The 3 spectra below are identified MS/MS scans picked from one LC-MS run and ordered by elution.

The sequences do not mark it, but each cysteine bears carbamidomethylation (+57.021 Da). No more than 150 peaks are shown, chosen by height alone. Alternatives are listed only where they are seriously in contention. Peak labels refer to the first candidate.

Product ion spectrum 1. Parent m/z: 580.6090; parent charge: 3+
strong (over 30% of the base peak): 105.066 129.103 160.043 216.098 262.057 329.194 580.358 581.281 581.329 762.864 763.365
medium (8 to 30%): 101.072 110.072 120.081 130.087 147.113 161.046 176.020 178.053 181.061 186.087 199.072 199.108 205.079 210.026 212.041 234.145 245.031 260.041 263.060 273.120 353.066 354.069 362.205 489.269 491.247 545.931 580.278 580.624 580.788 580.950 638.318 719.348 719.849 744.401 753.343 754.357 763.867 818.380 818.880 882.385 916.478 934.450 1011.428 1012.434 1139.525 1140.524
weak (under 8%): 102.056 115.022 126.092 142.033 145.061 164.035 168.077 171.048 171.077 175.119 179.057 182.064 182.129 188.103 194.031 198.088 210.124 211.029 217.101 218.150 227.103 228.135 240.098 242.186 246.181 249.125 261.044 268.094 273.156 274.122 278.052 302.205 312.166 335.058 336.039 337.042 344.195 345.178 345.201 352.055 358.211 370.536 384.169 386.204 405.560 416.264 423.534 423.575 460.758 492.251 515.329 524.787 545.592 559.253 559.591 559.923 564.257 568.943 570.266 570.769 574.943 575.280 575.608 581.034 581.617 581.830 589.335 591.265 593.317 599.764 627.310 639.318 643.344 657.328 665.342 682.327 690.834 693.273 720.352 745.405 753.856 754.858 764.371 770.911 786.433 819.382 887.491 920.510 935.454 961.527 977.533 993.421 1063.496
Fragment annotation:
  101.072 immonium Q
  102.056 immonium E
  120.081 immonium F
  129.103 y1-H2O
  130.087 y1-NH3
  147.113 y1
  188.103 a2
  198.088 b2-H2O
  199.072 b2-NH3
  216.098 b2
  217.101 b2 isotope
  234.145 y2
  273.120 internal QSG
  274.122 internal QSG isotope
  344.195 y3-H2O
  345.178 y3-NH3
  362.205 y3
  386.204 internal SGQI
  491.247 y4
  570.266 y9 2+
  570.769 y9 2+ isotope
  638.318 y5
  639.318 y5 isotope
  682.327 y11-NH3 2+
  690.834 y11 2+
  719.348 y12 2+
  719.849 y12 2+ isotope
  720.352 y12 2+ 2nd isotope
  753.343 y6
  753.856 y13-H2O 2+
  754.357 y13-NH3 2+
  754.858 y13-NH3 2+ isotope
  762.864 y13 2+
  763.365 y13 2+ isotope
  763.867 y13 2+ 2nd isotope
  764.371 y13 2+ 3rd isotope
  818.380 y14-NH3 2+
  818.880 y14-NH3 2+ isotope
  819.382 y14-NH3 2+ 2nd isotope
  882.385 y7
  993.421 y8-H2O
  1011.428 y8
  1012.434 y8 isotope
  1139.525 y9
  1140.524 y9 isotope
Best hit: SQSGQIKEEDFEQSK, 99%
Error: +2.4 ppm

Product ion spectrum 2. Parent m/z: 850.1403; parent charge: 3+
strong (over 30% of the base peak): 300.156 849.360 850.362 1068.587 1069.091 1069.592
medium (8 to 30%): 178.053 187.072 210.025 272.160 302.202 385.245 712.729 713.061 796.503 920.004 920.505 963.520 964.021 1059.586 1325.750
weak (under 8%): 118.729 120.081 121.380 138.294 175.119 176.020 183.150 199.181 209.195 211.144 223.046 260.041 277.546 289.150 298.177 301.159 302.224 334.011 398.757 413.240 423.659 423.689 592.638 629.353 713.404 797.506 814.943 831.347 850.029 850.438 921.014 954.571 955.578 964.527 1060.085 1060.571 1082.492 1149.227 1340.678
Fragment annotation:
  175.119 y1
  183.150 internal IP-CO
  187.072 b2
  211.144 internal IP
  272.160 a3
  298.177 internal PIS
  300.156 b3
  301.159 b3 isotope
  385.245 a4
  398.757 y7 2+
  413.240 b4
  796.503 y7
  797.506 y7 isotope
  920.004 y19 2+
  920.505 y19 2+ isotope
  921.014 y19 2+ 2nd isotope
  954.571 y9
  955.578 y9 isotope
  963.520 y20 2+
  964.021 y20 2+ isotope
  964.527 y20 2+ 2nd isotope
  1059.586 y22-H2O 2+
  1060.085 y22-H2O 2+ isotope
  1068.587 y22 2+
  1069.091 y22 2+ isotope
  1069.592 y22 2+ 2nd isotope
  1325.750 y14
Best hit: GELIPISPSTEVGGSGIGTPPSVLKR, 90%
Error: +3.2 ppm

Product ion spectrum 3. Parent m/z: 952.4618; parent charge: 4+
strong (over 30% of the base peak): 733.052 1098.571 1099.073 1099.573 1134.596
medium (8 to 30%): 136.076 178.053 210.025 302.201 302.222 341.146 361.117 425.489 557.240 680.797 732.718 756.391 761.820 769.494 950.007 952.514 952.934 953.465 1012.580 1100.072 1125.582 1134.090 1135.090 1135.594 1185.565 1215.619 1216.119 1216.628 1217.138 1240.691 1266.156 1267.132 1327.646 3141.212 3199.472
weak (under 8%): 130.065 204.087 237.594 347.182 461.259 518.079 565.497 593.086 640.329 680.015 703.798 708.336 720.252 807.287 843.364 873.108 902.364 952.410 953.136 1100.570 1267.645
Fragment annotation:
  136.076 immonium Y
  341.146 internal NEP
  361.117 b3
  557.240 internal PAECV
  720.252 b6
  732.718 y20 3+
  733.052 y20 3+ isotope
  756.391 y21 3+
  769.494 y7
  807.287 b7
  902.364 b8-H2O
  950.007 y17 2+
  1012.580 y9
  1098.571 y20 2+
  1099.073 y20 2+ isotope
  1099.573 y20 2+ 2nd isotope
  1100.072 y20 2+ 3rd isotope
  1125.582 y21-NH3 2+
  1134.090 y21 2+
  1134.596 y21 2+ isotope
  1135.090 y21 2+ 2nd isotope
  1135.594 y21 2+ 3rd isotope
  1215.619 y22 2+
  1216.119 y22 2+ isotope
  1216.628 y22 2+ 2nd isotope
  1217.138 y22 2+ 3rd isotope
  1240.691 y11
  1266.156 y23 2+
Best hit: AECTEESIVEQTYAPAECVSQAIDINEPIGNLKK, 90%
Error: +4.1 ppm

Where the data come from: Source species: Homo sapiens. Experimental condition: strain: NB4; material: cells; extract: neutravidin pulldown of biotinylated proteins; method: BioID, label-free DDA, Q Exactive HF-X. Protease: trypsin. Dissociation method: HCD.